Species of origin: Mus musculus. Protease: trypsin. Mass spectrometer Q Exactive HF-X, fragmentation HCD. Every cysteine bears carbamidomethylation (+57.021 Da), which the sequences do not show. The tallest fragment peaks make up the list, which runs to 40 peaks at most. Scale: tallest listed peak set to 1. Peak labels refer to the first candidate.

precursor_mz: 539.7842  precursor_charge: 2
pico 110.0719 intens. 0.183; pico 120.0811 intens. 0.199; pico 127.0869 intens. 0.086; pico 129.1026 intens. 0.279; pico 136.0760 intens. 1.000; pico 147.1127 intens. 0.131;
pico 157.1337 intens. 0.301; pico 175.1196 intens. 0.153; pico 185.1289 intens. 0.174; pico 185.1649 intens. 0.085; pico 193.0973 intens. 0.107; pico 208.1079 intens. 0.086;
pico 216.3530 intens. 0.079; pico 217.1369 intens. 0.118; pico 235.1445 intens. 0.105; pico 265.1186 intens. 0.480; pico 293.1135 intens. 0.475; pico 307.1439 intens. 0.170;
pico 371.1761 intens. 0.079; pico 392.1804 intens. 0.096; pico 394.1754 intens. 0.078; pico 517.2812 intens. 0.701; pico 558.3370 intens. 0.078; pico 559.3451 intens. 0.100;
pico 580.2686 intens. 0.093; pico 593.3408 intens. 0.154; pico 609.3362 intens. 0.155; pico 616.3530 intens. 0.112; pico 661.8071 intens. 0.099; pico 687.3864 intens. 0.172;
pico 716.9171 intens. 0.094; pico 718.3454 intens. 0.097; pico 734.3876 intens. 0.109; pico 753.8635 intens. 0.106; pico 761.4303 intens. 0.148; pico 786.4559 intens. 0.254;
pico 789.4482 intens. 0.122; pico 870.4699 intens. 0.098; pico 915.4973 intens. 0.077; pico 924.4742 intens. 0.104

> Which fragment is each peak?
147.1127,y1
307.1439,y2
517.2812,y4
616.3530,y5
687.3864,y6
786.4559,y7
915.4973,y8
293.1135,b2
392.1804,b3
129.1026,y1-H2O
265.1186,a2
371.1761,internal PLC
136.0760,imm(Y)

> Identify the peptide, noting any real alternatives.
YEVAVPLCK
Probability: 99%
Competing matches: none

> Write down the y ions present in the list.
y1, y2, y4, y5, y6, y7 and y8.

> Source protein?
Kinesin light chain 2 (Klc2, O88448), residues 213 to 221 (other genes whose proteins hold it: 2).

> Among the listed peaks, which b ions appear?
b2 and b3.